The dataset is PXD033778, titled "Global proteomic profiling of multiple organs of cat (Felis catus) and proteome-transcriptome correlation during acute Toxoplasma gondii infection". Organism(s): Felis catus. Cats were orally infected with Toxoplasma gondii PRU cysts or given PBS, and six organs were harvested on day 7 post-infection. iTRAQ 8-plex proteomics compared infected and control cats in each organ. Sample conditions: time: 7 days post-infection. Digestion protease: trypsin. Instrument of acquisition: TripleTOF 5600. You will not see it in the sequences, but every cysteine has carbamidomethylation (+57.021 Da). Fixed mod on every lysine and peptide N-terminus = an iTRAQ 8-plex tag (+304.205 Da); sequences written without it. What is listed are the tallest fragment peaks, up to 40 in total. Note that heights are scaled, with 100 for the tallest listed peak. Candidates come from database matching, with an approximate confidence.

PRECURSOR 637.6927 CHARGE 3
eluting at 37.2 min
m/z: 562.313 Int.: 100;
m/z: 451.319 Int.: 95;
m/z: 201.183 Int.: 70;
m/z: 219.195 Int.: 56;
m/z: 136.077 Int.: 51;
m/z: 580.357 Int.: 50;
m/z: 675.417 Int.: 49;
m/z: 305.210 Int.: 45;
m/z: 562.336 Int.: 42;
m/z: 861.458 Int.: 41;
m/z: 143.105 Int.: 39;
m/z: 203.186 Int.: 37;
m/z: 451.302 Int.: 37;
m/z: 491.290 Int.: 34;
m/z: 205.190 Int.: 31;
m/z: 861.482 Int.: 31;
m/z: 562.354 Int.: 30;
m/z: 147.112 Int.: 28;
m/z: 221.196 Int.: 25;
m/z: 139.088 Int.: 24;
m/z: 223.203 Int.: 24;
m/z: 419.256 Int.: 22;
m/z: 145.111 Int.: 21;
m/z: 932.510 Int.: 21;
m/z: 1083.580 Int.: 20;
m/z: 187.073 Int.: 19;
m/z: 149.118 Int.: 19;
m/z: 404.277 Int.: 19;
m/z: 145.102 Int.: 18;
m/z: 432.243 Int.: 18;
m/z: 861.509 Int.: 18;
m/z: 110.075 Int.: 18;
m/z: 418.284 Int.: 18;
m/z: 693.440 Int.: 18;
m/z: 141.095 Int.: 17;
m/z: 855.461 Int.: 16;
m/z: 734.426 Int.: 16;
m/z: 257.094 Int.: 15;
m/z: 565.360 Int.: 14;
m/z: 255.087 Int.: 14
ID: WAIADAQSAIEK
P(correct): 99%
Monoisotopic mass: 1910.0723 Da
Precursor mass error: -8.4 ppm
Intensity explained: 32%
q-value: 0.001
Species: Felis catus
Neutral mass: 1910.056 Da
Ions assigned:
m/z: 562.313 Int.: 100 <n/a>;
m/z: 451.319 Int.: 95 <y1>;
m/z: 201.183 Int.: 70 <n/a>;
m/z: 219.195 Int.: 56 <n/a>;
m/z: 136.077 Int.: 51 <n/a>;
m/z: 580.357 Int.: 50 <y2>;
m/z: 675.417 Int.: 49 <b3>;
m/z: 305.210 Int.: 45 <whole tag>;
m/z: 562.336 Int.: 42 <b2>;
m/z: 861.458 Int.: 41 <n/a>;
m/z: 143.105 Int.: 39 <n/a>;
m/z: 203.186 Int.: 37 <n/a>;
m/z: 451.302 Int.: 37 <n/a>;
m/z: 491.290 Int.: 34 <b1>;
m/z: 205.190 Int.: 31 <n/a>;
m/z: 861.482 Int.: 31 <b5>;
m/z: 562.354 Int.: 30 <y2-H2O>;
m/z: 147.112 Int.: 28 <n/a>;
m/z: 221.196 Int.: 25 <n/a>;
m/z: 139.088 Int.: 24 <n/a>;
m/z: 223.203 Int.: 24 <n/a>;
m/z: 419.256 Int.: 22 <n/a>;
m/z: 145.111 Int.: 21 <n/a>;
m/z: 932.510 Int.: 21 <b6>;
m/z: 1083.580 Int.: 20 <n/a>;
m/z: 187.073 Int.: 19 <n/a>;
m/z: 149.118 Int.: 19 <n/a>;
m/z: 404.277 Int.: 19 <n/a>;
m/z: 145.102 Int.: 18 <n/a>;
m/z: 432.243 Int.: 18 <n/a>;
m/z: 861.509 Int.: 18 <n/a>;
m/z: 110.075 Int.: 18 <n/a>;
m/z: 418.284 Int.: 18 <n/a>;
m/z: 693.440 Int.: 18 <y3>;
m/z: 141.095 Int.: 17 <n/a>;
m/z: 855.461 Int.: 16 <n/a>;
m/z: 734.426 Int.: 16 <n/a>;
m/z: 257.094 Int.: 15 <n/a>;
m/z: 565.360 Int.: 14 <n/a>;
m/z: 255.087 Int.: 14 <n/a>